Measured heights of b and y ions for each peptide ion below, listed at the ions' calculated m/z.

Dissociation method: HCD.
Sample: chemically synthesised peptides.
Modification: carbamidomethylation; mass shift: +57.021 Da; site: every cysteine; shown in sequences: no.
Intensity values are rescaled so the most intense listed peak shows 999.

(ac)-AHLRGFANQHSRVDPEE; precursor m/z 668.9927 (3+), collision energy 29
	148.060|160 = y1
	251.114|80 = b2
	277.103|30 = y2
	362.698|40 = b6^2
	364.198|20 = b3
	374.156|390 = y3
	398.217|40 = b7^2
	455.238|100 = b8^2
	484.725|70 = y8^2
	489.183|20 = y4
	519.267|100 = b9^2
	520.299|20 = b4
	587.797|60 = b10^2
	631.313|50 = b11^2
	709.363|60 = b12^2
	724.389|30 = b6
	744.352|20 = y6
	758.898|50 = b13^2
	795.426|60 = b7
	816.411|999 = b14^2
	821.390|30 = y14^2
	831.384|160 = y7
	864.938|20 = b15^2
	877.932|30 = y15^2
	909.469|100 = b8
	929.459|180 = b16^2
	968.443|110 = y8
	1037.528|100 = b9
	1096.502|10 = y9

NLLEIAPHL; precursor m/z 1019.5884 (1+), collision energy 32
	228.134|160 = b2
	269.161|410 = y2
	341.218|230 = b3
	366.214|999 = y3
	437.251|220 = y4
	470.261|340 = b4
	550.335|70 = y5
	583.345|80 = b5
	654.382|60 = b6
	679.377|50 = y6
	792.461|30 = y7
	888.494|60 = b8

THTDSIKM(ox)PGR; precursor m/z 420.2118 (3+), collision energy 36
	165.100|70 = y3^2
	175.119|310 = y1
	232.140|70 = y2
	239.114|679 = b2
	302.665|60 = y5^2
	329.193|999 = y3
	340.162|90 = b3
	402.723|10 = y7^2
	455.188|100 = b4
	476.229|270 = y4
	510.761|20 = y9^2
	542.221|130 = b5
	604.324|150 = y5
	655.305|30 = b6
	717.408|10 = y6
	804.440|20 = y7

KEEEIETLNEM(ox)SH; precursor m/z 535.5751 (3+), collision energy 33
	156.077|999 = y1
	243.109|320 = y2
	258.145|80 = b2
	317.118|40 = y5^2
	373.661|30 = y6^2
	379.682|10 = b6^2
	387.187|70 = b3
	390.144|170 = y3
	430.206|50 = b7^2
	516.230|280 = b4
	519.187|170 = y4
	629.314|380 = b5
	633.230|559 = y5
	746.314|100 = y6
	758.357|230 = b6
	847.361|60 = y7
	859.404|190 = b7
	972.488|20 = b8

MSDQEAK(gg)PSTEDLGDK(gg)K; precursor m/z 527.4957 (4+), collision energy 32
	147.113|120 = y1
	195.129|20 = y2^2
	219.080|140 = b2
	252.642|40 = y3^2
	281.153|30 = y4^2
	334.107|60 = b3
	337.695|60 = y5^2
	389.251|490 = y2
	462.165|120 = b4
	504.278|410 = y3
	510.254|40 = y8^2
	561.299|999 = y4
	591.208|200 = b5
	602.296|539 = y10^2
	662.245|160 = b6
	674.383|260 = y5
	723.365|80 = y11^2
	789.410|260 = y6
	904.383|200 = b7
	918.453|80 = y7
	1019.500|130 = y8
	1106.532|140 = y9
	1203.585|120 = y10

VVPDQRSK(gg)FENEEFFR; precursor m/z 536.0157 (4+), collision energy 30
	175.119|60 = y1
	199.144|220 = b2
	235.132|10 = y3^2
	322.187|70 = y2
	469.256|180 = y3
	559.251|10 = y8^2
	577.613|20 = y12^3
	598.298|190 = y4
	648.306|999 = y14^3
	681.329|30 = y15^3
	723.836|20 = y10^2
	727.341|110 = y5
	801.887|20 = y11^2
	841.384|130 = y6
	865.916|130 = y12^2
	923.429|180 = y13^2
	970.427|60 = y7
	971.956|10 = y14^2
	1117.495|40 = y8

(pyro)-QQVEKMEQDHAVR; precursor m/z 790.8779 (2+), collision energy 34
	175.119|300 = y1
	240.098|529 = b2
	274.187|100 = y2
	339.166|480 = b3
	345.224|200 = y3
	468.209|60 = b4
	482.283|909 = y4
	557.277|280 = y9^2
	596.304|40 = b5
	597.310|220 = y5
	618.769|40 = b10^2
	621.798|120 = y10^2
	671.333|70 = y11^2
	725.369|300 = y6
	727.344|300 = b6
	854.411|709 = y7
	856.387|50 = b7
	985.452|999 = y8
	1099.472|120 = b9
	1113.547|450 = y9
	1236.531|60 = b10
	1242.590|280 = y10
	1307.568|40 = b11

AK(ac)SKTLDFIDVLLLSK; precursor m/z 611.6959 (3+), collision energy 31
	147.113|40 = y1
	234.145|190 = y2
	242.150|190 = b2
	329.182|50 = b3
	347.229|210 = y3
	393.721|130 = b7^2
	450.792|20 = y8^2
	460.313|210 = y4
	467.256|140 = b8^2
	523.798|20 = b9^2
	558.325|40 = b5
	573.397|300 = y5
	581.311|180 = b10^2
	630.845|30 = b11^2
	671.409|70 = b6
	672.465|230 = y6
	687.387|20 = b12^2
	786.436|370 = b7
	787.492|999 = y7
	796.469|60 = y14^2
	881.522|20 = y15^2
	900.576|190 = y8
	933.504|450 = b8
	1046.588|20 = b9
	1047.645|50 = y9
	1161.615|100 = b10
	1376.804|20 = y12

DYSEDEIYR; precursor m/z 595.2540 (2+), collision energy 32
	175.119|81 = y1
	279.098|151 = b2
	338.182|93 = y2
	366.130|35 = b3
	451.266|93 = y3
	580.309|186 = y4
	695.336|302 = y5
	824.378|232 = y6
	911.411|999 = y7

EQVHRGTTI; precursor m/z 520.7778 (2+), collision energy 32
	132.102|100 = y1
	233.150|190 = y2
	258.108|480 = b2
	342.693|240 = y6^2
	357.177|40 = b3
	392.227|150 = y7^2
	404.707|60 = b7^2
	455.230|300 = b8^2
	456.257|40 = y8^2
	547.320|360 = y5
	650.337|20 = b5
	684.379|999 = y6
	783.447|909 = y7
	808.406|110 = b7
	909.454|50 = b8
	911.506|30 = y8